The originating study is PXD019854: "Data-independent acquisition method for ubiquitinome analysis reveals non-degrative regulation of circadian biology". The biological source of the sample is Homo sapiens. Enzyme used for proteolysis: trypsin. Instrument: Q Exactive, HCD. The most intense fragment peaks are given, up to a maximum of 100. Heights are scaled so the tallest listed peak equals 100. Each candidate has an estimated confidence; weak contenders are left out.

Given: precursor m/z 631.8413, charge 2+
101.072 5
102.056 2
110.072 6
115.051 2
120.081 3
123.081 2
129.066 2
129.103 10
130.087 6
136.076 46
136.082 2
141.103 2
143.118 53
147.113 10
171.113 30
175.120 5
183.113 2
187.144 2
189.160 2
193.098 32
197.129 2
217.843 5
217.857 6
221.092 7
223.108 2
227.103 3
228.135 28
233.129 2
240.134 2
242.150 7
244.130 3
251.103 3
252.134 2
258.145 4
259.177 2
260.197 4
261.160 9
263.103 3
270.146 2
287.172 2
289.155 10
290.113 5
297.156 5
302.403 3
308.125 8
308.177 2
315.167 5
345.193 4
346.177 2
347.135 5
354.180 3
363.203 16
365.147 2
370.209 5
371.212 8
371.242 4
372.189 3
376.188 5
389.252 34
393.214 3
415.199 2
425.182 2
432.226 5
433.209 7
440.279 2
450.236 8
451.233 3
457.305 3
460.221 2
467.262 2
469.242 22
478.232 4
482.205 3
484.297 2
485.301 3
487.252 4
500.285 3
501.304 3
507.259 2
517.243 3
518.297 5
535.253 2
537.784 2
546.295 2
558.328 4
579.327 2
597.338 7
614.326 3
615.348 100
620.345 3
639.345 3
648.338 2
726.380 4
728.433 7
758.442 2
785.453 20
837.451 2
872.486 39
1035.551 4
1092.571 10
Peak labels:
147.11 → y1
389.25 → y2
518.30 → y3
615.35 → y4
728.43 → y5
785.45 → y6
872.49 → y7
1035.55 → y8
1092.57 → y9
171.11 → b2
228.14 → b3
478.23 → b5
535.25 → b6
648.34 → b7
129.10 → y1-H2O
130.09 → y1-NH3
371.24 → y2-H2O
500.29 → y3-H2O
597.34 → y4-H2O
537.78 → y9-H2O²⁺
460.22 → b5-H2O
517.24 → b6-H2O
143.12 → a2
450.24 → a5
507.26 → a6
620.35 → a7
193.10 → internal GY-CO
221.09 → internal GY
223.11 → internal YS-CO
227.10 → internal PE
240.13 → internal SGL-H2O
251.10 → internal YS
258.15 → internal SGL
290.11 → internal GYS-H2O
308.13 → internal GYS
354.18 → internal EK[GG]-H2O
365.15 → internal GYSG
372.19 → internal EK[GG]
451.23 → internal PEK[GG]-H2O
469.24 → internal PEK[GG]
102.06 → Imm-E
136.08 → Imm-Y
Candidates, best first: {"GLGYSGLPEK[GG]K": "99%"}
PTMs: a diglycine remnant of ubiquitin on K10; Explained intensity: 72%; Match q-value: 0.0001; Protein: E3 ubiquitin-protein ligase RNF103 (RNF103, O00237); Residues whose order the peaks leave open: G1-L2